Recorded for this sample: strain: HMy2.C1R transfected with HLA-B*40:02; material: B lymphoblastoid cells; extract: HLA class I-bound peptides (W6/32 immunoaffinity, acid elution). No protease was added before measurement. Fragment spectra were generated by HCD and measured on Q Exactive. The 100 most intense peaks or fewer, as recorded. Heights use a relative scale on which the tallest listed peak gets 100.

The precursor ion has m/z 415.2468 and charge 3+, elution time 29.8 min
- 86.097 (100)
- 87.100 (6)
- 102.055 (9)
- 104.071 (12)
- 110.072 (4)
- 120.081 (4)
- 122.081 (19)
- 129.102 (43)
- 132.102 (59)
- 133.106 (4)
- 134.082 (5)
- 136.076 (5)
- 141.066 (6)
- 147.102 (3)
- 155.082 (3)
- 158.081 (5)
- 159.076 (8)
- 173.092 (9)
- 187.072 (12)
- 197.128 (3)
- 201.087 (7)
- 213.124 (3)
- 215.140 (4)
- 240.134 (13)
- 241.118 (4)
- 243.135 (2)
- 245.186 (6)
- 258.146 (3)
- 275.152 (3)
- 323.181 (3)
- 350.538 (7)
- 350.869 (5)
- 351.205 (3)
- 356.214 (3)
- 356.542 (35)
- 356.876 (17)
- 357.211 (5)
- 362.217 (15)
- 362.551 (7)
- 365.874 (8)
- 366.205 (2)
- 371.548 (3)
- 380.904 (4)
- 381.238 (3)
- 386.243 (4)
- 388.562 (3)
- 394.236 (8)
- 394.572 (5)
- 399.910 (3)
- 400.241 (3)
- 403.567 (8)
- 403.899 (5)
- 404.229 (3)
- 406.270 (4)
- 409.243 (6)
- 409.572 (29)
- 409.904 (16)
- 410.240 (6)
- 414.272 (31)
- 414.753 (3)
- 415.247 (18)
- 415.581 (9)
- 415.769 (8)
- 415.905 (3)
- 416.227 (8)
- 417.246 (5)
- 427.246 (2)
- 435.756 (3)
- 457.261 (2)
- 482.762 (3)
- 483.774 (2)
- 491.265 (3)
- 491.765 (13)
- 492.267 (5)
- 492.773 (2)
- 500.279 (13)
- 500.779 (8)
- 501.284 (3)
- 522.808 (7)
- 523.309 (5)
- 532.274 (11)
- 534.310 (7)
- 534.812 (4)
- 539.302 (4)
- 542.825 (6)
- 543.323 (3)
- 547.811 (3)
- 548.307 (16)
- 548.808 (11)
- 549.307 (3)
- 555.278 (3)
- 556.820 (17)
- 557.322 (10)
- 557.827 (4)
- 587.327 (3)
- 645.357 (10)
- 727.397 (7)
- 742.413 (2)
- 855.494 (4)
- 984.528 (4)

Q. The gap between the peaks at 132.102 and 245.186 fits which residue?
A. The separation is 113.084, consistent with leucine or isoleucine (L/I) at residue mass 113.084.

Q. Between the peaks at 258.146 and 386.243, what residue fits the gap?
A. The gap is 128.097, which matches lysine (K), residue mass 128.095.

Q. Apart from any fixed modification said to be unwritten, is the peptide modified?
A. No, nothing to report.

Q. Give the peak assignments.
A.
- 132.102: y1 +L
- 245.186: y2 +L
- 258.146: b2 +KE
- 386.243: b3 +K
- 400.241: b7(2+)
- 435.756: b8(2+) +A
- 500.279: b9(2+) +E
- 556.820: b10(2+) +L
- 356.214: y3-18
- 240.134: b2-18
- 241.118: b2-17
- 427.246: b8-17(2+)
- 491.265: b9-18(2+)
- 491.765: b9-17(2+)
- 547.811: b10-18(2+)
- 548.307: b10-17(2+)
- 409.243: precursor-18(3+)
- 409.572: precursor-17(3+)
- 415.247: precursor(3+)
- 173.092: internal AE-28
- 201.087: internal AE
- 215.140: internal EL-28
- 243.135: internal EL
- 86.097: imm L/I
- 102.055: imm E
- 87.100: imm L/I+i
- 133.106: y1+i
- 409.904: precursor-17(3+)+i
- 410.240: precursor-17(3+)+2i
- 415.581: precursor(3+)+i
- 492.267: b9-17(2+)+i
- 492.773: b9-17(2+)+2i
- 500.779: b9(2+)+i
- 501.284: b9(2+)+2i
- 548.808: b10-17(2+)+i
- 549.307: b10-17(2+)+2i
- 557.322: b10(2+)+i
- 557.827: b10(2+)+2i

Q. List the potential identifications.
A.
1) KEKPTSKAELL, probability 99%